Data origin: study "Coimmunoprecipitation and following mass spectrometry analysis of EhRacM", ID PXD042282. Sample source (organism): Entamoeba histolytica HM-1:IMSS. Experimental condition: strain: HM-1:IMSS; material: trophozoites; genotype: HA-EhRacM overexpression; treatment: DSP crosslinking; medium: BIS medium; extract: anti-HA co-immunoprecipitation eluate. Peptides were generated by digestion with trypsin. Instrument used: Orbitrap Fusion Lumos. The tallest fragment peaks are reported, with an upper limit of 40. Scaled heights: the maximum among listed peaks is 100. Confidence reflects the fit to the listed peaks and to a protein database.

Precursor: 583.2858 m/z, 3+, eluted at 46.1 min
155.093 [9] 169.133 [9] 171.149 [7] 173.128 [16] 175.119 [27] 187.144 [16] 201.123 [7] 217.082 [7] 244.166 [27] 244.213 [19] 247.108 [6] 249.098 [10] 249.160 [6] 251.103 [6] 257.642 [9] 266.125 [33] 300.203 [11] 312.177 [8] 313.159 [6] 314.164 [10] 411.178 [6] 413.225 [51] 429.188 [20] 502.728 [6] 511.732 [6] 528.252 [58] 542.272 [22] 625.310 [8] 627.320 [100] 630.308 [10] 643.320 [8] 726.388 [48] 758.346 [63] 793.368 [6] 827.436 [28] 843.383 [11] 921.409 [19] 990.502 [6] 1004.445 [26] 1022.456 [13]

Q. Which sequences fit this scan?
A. HQYITDYTVVDTHR
Posterior probability: 99%
Competing matches: n/a

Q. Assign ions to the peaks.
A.
627.320,y5
758.346,b6
528.252,y4
413.225,y3
726.388,y6
266.125,b2
827.436,y7
175.119,y1
1004.445,b8-H2O
542.272,b4
429.188,b3
921.409,b7
173.128,internal TV-CO
1022.456,b8
314.164,y5++
249.098,b2-NH3
643.320,b5
625.310,b5-H2O
312.177,y2
217.082,internal TD
201.123,internal TV
502.728,b8-H2O++
990.502,y8
511.732,b8++
411.178,b3-H2O
313.159,b5-H2O++

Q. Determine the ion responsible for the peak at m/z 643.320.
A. For m/z 643.320, the assignment is b5: the first 5 residues (HQYIT), charge 1+.

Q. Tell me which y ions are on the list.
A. y1, y2, y3, y4, y5, y6, y7 and y8.